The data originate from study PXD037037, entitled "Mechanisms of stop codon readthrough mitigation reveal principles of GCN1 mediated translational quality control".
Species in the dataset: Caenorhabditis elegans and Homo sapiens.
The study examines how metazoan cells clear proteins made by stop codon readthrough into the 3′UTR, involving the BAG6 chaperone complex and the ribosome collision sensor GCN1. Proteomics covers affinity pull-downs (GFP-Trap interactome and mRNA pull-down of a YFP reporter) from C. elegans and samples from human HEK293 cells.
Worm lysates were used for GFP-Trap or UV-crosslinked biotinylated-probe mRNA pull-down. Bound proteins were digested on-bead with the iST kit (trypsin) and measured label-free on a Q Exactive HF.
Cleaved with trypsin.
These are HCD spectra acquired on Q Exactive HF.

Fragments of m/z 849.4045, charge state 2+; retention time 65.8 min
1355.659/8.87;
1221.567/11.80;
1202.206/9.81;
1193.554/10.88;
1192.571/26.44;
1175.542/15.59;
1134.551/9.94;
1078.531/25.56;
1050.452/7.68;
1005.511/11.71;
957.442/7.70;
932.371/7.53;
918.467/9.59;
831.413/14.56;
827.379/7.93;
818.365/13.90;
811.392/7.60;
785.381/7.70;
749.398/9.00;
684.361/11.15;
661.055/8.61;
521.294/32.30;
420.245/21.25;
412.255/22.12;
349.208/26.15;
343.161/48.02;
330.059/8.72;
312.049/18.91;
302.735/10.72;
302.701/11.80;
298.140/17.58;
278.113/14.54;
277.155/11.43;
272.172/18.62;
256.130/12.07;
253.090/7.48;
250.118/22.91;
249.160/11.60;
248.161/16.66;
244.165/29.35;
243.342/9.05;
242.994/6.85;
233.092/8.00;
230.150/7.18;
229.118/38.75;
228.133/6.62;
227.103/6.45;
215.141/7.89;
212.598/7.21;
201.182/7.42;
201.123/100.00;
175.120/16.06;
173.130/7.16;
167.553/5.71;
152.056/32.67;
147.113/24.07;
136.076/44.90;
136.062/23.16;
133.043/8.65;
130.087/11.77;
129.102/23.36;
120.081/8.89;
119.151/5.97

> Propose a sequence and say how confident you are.
DINYNSNQDLTATTK (firm)

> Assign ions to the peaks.
a2+ = 201.123 | b3+ = 343.161 | imm. Y = 136.076 | b2+ = 229.118 | y5+ = 521.294 | y11+ = 1192.571 | y3+ = 349.208 | y10+ = 1078.531 | y1+ = 147.113 | y1-H2O+ = 129.102 | NY-CO internal = 250.118 | y4+ = 420.245 | y2+ = 248.161 | y11-NH3+ = 1175.542 | NY internal = 278.113 | y1-NH3+ = 130.087 | y7+ = 749.398 | y12+ = 1355.659 | LT internal = 215.141 | b8-NH3+ = 932.371 | y2-H2O+ = 230.150 | IN internal = 228.133

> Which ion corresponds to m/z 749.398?
At m/z 749.398: y7+, corresponding to the last 7 residues (DLTATTK), charge 1+.

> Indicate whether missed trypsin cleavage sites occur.
It has none.